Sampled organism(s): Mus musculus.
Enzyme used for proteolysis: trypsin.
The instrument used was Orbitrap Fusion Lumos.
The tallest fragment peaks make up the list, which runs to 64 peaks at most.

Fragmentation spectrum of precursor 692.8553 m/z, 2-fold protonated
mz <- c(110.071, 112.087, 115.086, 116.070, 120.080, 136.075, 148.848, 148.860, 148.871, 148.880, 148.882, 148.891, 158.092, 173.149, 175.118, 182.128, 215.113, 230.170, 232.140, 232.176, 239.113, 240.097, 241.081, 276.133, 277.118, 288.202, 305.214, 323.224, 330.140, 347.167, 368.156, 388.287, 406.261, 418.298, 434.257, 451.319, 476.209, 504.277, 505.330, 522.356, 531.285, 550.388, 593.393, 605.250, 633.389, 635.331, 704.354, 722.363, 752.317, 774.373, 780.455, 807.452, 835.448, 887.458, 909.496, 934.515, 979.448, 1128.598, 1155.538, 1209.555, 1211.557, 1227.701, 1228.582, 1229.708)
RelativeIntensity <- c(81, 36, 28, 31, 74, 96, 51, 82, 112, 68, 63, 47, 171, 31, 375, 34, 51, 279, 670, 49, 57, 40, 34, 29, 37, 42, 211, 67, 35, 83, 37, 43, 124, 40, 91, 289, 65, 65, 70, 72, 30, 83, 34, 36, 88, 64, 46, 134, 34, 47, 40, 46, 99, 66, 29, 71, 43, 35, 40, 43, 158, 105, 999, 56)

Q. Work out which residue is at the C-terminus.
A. R, arginine.

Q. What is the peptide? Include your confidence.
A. [+304.2071]-TVQFEEN[+0.9840]GR 0.99

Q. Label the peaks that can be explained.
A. 112.087 (imm(R-NH3)) | 120.080 (imm(F)) | 158.092 (y1-NH3) | 175.118 (y1) | 215.113 (y2-NH3) | 232.140 (y2) | 305.214 (tag ion) | 330.140 (y3-NH3) | 347.167 (y3) | 406.261 (b1) | 476.209 (y4) | 505.330 (b2) | 605.250 (y5) | 633.389 (b3) | 752.317 (y6) | 780.455 (b4) | 909.496 (b5) | 979.448 (y8)

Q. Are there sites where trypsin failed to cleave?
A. No missed cleavages.